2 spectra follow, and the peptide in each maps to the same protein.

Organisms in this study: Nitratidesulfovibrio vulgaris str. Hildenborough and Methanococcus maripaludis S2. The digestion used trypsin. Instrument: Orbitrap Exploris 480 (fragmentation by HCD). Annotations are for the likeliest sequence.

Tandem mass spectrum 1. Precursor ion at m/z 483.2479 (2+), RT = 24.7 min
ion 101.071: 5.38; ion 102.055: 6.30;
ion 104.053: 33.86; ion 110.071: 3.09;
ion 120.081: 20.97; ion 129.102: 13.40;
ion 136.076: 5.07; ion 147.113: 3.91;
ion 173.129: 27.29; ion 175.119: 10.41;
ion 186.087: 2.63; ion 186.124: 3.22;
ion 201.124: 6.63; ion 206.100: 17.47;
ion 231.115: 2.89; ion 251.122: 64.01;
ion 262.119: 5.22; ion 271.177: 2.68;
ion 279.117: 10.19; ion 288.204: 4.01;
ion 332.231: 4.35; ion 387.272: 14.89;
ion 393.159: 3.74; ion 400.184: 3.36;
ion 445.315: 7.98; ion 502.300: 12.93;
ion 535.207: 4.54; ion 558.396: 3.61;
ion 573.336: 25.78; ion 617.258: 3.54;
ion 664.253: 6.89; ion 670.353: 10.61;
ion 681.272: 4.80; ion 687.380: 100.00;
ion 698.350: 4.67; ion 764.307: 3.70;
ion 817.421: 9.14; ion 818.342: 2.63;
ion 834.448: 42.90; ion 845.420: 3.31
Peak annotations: 175.12: y1, 288.20: y2, 387.27: y3, 502.30: y4, 573.34: y5, 687.38: y6, 834.45: y7, 279.12: b2, 393.16: b3, 271.18: y2-NH3, 670.35: y6-NH3, 817.42: y7-NH3, 251.12: a2, 186.09: internal-NA, 262.12: internal-FN, 400.18: internal-NADV, 104.05: imm(M), 120.08: imm(F)
Suggested sequence: MFNADVIR (confidence 0.99)

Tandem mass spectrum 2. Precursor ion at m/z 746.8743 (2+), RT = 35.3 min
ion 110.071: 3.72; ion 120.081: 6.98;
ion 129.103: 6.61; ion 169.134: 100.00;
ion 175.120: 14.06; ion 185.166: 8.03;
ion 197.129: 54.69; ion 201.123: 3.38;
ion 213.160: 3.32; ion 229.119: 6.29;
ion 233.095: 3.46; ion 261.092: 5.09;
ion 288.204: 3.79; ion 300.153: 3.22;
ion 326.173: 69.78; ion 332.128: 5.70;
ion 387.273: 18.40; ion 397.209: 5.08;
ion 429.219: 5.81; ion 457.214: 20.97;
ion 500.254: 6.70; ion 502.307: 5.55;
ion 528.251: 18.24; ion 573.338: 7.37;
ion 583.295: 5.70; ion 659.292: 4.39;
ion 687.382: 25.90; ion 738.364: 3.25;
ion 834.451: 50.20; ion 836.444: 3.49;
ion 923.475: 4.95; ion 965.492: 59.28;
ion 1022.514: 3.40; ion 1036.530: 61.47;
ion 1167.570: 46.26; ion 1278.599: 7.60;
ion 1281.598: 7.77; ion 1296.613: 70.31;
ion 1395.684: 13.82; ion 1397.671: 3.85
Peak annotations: 175.12: y1, 288.20: y2, 387.27: y3, 573.34: y5, 687.38: y6, 834.45: y7, 965.49: y8, 1036.53: y9, 1167.57: y10, 1296.61: y11, 1395.68: y12, 197.13: b2, 326.17: b3, 457.21: b4, 528.25: b5, 659.29: b6, 1278.60: y11-H2O, 169.13: a2, 429.22: a4, 500.25: a5, 738.36: prec-NH3++, 185.17: internal-VI-CO, 201.12: internal-VE-CO, 213.16: internal-VI, 229.12: internal-VE, 233.10: internal-EM-CO, 261.09: internal-EM, 332.13: internal-EMA, 120.08: imm(F)
Suggested sequence: PVEMAMFNADVIR (confidence 0.99)

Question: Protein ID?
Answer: F420-dependent methylenetetrahydromethanopterin dehydrogenase (mtd, Q6M099, Methanococcus maripaludis).

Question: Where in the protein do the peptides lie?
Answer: PVEMAMFNADVIR (130-142), MFNADVIR (135-142).

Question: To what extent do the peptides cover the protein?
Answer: 13 of 277 amino acid residues (5%).